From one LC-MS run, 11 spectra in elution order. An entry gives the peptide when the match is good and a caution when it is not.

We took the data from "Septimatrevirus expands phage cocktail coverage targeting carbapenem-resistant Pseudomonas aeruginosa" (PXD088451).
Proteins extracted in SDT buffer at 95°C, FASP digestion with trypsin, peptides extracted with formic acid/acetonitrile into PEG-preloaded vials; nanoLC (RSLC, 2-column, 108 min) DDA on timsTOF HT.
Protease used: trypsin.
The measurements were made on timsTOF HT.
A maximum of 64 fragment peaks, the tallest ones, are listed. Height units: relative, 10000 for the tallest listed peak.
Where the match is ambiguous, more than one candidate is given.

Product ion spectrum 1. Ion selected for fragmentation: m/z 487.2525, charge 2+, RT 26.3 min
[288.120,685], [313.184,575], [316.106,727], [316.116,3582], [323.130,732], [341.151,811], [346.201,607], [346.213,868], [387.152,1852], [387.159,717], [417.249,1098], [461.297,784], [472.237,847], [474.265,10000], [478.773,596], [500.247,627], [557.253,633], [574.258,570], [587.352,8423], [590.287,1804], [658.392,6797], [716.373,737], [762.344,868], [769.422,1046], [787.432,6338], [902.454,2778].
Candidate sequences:
1. ADEALGAAQK (near certain)
Fragment annotation:
m/z 288.120: a3
m/z 316.116: b3
m/z 346.213: y3
m/z 387.152: b4
m/z 417.249: y4
m/z 474.265: y5
m/z 557.253: b6
m/z 587.352: y6
m/z 658.392: y7
m/z 769.422: y8-H2O
m/z 787.432: y8
m/z 902.454: y9

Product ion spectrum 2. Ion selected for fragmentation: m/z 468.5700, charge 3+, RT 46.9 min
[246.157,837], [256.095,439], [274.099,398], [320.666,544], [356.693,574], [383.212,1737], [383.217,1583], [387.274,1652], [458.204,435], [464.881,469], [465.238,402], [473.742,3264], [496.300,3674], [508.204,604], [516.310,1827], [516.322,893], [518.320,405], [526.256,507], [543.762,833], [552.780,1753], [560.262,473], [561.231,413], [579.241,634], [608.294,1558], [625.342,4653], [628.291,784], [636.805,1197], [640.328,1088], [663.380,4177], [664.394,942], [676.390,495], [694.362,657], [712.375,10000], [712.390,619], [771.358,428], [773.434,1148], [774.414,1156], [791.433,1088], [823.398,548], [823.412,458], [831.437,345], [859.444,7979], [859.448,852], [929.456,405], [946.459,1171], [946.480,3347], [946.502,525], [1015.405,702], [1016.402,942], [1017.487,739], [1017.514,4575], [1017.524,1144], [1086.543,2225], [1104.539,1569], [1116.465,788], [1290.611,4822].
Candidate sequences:
1. LGESASFSELHAR (near certain)
Fragment annotation:
m/z 246.157: y2
m/z 356.693: y6 2+
m/z 383.217: y3
m/z 473.742: y8 2+
m/z 496.300: y4
m/z 552.780: y10 2+
m/z 608.294: y11-H2O 2+
m/z 625.342: y5
m/z 636.805: y12-H2O 2+
m/z 694.362: y6-H2O
m/z 712.375: y6
m/z 859.444: y7
m/z 929.456: y8-NH3
m/z 946.480: y8
m/z 1017.514: y9
m/z 1086.543: y10-H2O
m/z 1104.539: y10
m/z 1290.611: y12

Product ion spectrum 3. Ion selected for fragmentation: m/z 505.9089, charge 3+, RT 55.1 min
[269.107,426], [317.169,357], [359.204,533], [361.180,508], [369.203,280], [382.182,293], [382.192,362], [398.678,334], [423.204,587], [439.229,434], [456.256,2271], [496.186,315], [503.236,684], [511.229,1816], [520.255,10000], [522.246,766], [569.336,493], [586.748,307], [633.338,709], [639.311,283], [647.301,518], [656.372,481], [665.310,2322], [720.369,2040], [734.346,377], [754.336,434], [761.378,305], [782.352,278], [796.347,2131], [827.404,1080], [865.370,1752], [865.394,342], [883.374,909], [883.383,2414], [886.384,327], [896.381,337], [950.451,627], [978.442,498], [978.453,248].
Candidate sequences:
1. MHLEPGMSLPM[Oxidation]TR (near certain)
Fragment annotation:
m/z 269.107: b2
m/z 317.169: y5 2+
m/z 359.204: y3-CH4SO
m/z 382.192: b3
m/z 398.678: b7 2+
m/z 423.204: y3
m/z 456.256: y4-CH4SO
m/z 503.236: y4-NH3
m/z 511.229: b4
m/z 520.255: y4
m/z 633.338: y5
m/z 647.301: b6-H2O
m/z 656.372: y6-CH4SO
m/z 665.310: b6
m/z 720.369: y6
m/z 796.347: b7
m/z 865.370: b8-H2O
m/z 883.383: b8
m/z 978.453: b9-H2O

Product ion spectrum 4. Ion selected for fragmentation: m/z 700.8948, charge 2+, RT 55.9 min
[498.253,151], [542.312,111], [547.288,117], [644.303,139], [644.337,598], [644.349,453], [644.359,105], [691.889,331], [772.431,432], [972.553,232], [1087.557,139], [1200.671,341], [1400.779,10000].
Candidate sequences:
1. LSLDSIKPSVGER (near certain)
Fragment annotation:
m/z 498.253: b5-H2O
m/z 547.288: y5
m/z 644.337: y6
m/z 644.349: y12 2+
m/z 691.889: prec-H2O 2+
m/z 772.431: y7
m/z 972.553: y9
m/z 1087.557: y10
m/z 1200.671: y11
m/z 1400.779: prec

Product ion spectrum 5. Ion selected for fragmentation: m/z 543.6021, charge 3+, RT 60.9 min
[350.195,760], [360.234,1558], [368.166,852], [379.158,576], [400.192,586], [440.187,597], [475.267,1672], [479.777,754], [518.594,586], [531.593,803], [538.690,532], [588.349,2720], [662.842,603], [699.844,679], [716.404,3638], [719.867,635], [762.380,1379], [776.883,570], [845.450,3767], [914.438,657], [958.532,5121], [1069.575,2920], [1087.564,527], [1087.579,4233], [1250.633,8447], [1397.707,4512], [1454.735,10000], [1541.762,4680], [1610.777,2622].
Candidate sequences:
1. SSGFYELEQLDGKR (near certain)
Fragment annotation:
m/z 350.195: y6-NH3 2+
m/z 360.234: y3
m/z 379.158: b4
m/z 475.267: y4
m/z 479.777: y8 2+
m/z 588.349: y5
m/z 716.404: y6
m/z 762.380: y13-H2O 2+
m/z 845.450: y7
m/z 958.532: y8
m/z 1069.575: y9-H2O
m/z 1087.579: y9
m/z 1250.633: y10
m/z 1397.707: y11
m/z 1454.735: y12
m/z 1541.762: y13

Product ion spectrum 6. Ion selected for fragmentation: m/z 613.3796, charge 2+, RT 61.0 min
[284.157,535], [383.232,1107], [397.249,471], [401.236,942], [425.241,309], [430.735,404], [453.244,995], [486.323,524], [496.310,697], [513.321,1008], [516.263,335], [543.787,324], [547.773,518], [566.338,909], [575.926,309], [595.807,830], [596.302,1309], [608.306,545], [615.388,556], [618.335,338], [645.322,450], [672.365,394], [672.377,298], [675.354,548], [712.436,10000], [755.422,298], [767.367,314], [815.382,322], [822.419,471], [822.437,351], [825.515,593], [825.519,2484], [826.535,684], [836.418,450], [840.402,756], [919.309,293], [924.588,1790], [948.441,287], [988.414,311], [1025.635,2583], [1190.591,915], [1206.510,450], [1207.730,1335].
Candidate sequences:
1. TVTVIPQQVIK (near certain)
Fragment annotation:
m/z 284.157: b3-H2O
m/z 383.232: b4-H2O
m/z 401.236: b4
m/z 453.244: internal PQQV
m/z 496.310: b5-H2O
m/z 513.321: y9 2+
m/z 615.388: y5
m/z 712.436: y6
m/z 825.519: y7
m/z 924.588: y8
m/z 1025.635: y9

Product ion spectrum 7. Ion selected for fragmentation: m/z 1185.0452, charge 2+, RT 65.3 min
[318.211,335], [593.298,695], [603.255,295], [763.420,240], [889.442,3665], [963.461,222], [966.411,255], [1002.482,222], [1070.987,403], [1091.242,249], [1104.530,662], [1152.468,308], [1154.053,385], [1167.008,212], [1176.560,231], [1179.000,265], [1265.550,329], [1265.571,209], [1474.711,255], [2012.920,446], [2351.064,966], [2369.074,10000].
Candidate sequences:
1. DLESSAYEAADLSQPAQEM[Oxidation]GLK (very likely)
Fragment annotation:
m/z 593.298: y5
m/z 603.255: b6
m/z 889.442: y8
m/z 966.411: b9
m/z 1070.987: y20 2+
m/z 1104.530: y10
m/z 1152.468: b11
m/z 1265.550: b12
m/z 1474.711: y14
m/z 2369.074: prec

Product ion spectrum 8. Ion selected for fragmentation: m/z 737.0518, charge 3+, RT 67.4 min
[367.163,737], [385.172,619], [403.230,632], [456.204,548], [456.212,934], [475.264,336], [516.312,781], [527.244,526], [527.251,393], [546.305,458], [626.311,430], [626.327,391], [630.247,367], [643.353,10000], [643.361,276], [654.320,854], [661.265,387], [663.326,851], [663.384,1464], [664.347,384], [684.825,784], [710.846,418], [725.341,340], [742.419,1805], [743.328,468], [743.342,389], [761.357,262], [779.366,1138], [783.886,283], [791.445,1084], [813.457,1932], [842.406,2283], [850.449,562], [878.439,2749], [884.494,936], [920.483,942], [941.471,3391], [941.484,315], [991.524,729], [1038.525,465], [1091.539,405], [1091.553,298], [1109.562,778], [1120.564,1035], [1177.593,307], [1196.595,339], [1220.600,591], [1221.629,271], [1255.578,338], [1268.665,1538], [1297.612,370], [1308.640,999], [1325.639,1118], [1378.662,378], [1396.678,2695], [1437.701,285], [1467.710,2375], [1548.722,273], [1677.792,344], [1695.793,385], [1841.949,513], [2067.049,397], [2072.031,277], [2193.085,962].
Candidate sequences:
1. DEHTFIVVPASEAAVPATQAR (near certain)
Fragment annotation:
m/z 385.172: internal PASE
m/z 456.212: internal PASEA
m/z 475.264: y4
m/z 527.244: internal PASEAA
m/z 546.305: y5
m/z 626.327: y6-NH3
m/z 630.247: b5
m/z 643.353: y6
m/z 654.320: b12-H2O 2+
m/z 663.326: b12 2+
m/z 742.419: y7
m/z 743.342: b6
m/z 783.886: b15 2+
m/z 813.457: y8
m/z 842.406: b7
m/z 884.494: y9
m/z 941.471: b8
m/z 1038.525: b9
m/z 1091.553: b10-H2O
m/z 1109.562: b10
m/z 1196.595: b11
m/z 1268.665: y13
m/z 1325.639: b12
m/z 1378.662: b13-H2O
m/z 1396.678: b13
m/z 1467.710: b14
Probably mixed in: LGEHNIDVLEGNEQFINAAK (3+, m/z 737.71): y4 403.230, y5 516.312, y6 663.384, b7 779.366, y7 791.445, b8 878.439, y8 920.483, b9 991.524, b10 1120.564, b11 1177.593, b14 1548.722, b15 1695.793

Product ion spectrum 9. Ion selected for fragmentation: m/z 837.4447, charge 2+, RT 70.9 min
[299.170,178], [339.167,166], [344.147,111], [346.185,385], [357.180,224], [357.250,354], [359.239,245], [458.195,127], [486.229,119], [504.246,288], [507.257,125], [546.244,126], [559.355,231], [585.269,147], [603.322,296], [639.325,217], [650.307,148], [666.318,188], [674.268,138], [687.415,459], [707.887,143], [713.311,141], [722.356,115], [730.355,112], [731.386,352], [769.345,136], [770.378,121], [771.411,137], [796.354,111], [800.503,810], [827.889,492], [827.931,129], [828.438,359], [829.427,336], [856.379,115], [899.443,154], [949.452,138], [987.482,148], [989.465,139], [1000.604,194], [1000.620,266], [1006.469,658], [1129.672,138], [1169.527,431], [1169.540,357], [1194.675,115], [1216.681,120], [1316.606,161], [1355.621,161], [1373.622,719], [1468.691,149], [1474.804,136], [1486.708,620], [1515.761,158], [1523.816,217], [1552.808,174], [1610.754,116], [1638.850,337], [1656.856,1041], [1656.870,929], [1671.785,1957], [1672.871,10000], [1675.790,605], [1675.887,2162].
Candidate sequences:
1. NQTNSETVLQTVLAR (very likely)
Fragment annotation:
m/z 359.239: y3
m/z 458.195: b4
m/z 559.355: y5
m/z 674.268: b6
m/z 687.415: y6
m/z 707.887: y13-NH3 2+
m/z 771.411: y14-H2O 2+
m/z 800.503: y7
m/z 828.438: prec-H2O 2+
m/z 856.379: b8-H2O
m/z 987.482: b9
m/z 1000.620: y9
m/z 1129.672: y10
m/z 1216.681: y11

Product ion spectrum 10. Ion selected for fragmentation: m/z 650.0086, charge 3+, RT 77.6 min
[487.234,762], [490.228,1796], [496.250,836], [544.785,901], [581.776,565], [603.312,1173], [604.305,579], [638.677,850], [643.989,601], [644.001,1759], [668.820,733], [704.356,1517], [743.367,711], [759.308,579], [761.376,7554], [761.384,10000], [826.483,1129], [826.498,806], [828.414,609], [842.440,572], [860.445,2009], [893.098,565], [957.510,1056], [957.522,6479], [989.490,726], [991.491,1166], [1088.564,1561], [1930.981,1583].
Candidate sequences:
1. TIVRGELGMMVGTLEEGR (very likely)
Fragment annotation:
m/z 490.228: y4
m/z 496.250: y9 2+
m/z 544.785: b10 2+
m/z 603.312: y5
m/z 644.001: prec-H2O 3+
m/z 704.356: y6
m/z 743.367: y7-H2O
m/z 761.376: y7
m/z 826.483: b8
m/z 842.440: y8-H2O
m/z 860.445: y8
m/z 957.522: b9
m/z 991.491: y9
m/z 1088.564: b10

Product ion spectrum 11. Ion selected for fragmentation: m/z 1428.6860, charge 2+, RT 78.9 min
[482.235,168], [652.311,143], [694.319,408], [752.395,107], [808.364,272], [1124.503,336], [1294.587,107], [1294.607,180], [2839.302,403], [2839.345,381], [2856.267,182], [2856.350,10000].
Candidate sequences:
1. FTFAQGVDANNNAVIAVNTTNPDGSYR (toss-up)
Fragment annotation:
m/z 482.235: y4
m/z 652.311: b6
m/z 694.319: y6
m/z 808.364: y7
m/z 1124.503: y10
m/z 1294.607: y12